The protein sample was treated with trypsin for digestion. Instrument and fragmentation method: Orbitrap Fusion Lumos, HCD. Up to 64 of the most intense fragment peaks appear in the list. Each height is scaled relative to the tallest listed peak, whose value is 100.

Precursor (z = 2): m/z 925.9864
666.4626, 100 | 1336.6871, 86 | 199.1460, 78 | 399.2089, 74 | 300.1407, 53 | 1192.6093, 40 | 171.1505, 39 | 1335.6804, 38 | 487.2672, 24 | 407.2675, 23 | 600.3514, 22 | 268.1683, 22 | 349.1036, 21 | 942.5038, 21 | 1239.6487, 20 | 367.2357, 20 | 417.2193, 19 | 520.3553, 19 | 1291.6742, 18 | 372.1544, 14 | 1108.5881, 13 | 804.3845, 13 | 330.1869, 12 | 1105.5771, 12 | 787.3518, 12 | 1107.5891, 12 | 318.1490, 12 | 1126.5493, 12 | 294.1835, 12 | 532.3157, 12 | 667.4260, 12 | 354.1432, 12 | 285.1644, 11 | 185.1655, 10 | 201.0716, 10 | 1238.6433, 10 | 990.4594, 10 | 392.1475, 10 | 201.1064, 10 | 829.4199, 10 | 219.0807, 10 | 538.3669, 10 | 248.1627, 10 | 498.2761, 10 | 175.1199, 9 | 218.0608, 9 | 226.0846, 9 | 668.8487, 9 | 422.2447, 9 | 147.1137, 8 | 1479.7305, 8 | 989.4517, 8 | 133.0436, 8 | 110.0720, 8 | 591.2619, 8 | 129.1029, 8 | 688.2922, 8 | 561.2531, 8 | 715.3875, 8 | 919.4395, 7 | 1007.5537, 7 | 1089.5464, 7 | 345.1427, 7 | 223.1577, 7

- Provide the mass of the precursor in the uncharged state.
  A neutral mass of 1849.958 Da follows from (m/z − 1.00728) × 2.

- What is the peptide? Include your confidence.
  VVMSVPMTNFNVNAVTK
Reliability: high

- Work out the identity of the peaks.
  - y1-H2O, 129.1029
- y1, 147.1137
- a2, 171.1505
- b2, 199.1460
- y2, 248.1627
- int VMS-H2O, 300.1407
- int VMS, 318.1490
- b3, 330.1869
- b4-H2O, 399.2089
- b4, 417.2193
- b5-H2O, 498.2761
- y5, 532.3157
- int PMTNF, 591.2619
- y10, 1107.5891
- y10 isotope, 1108.5881
- y11, 1238.6433
- y12, 1335.6804

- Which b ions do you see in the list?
  b2, b3 and b4.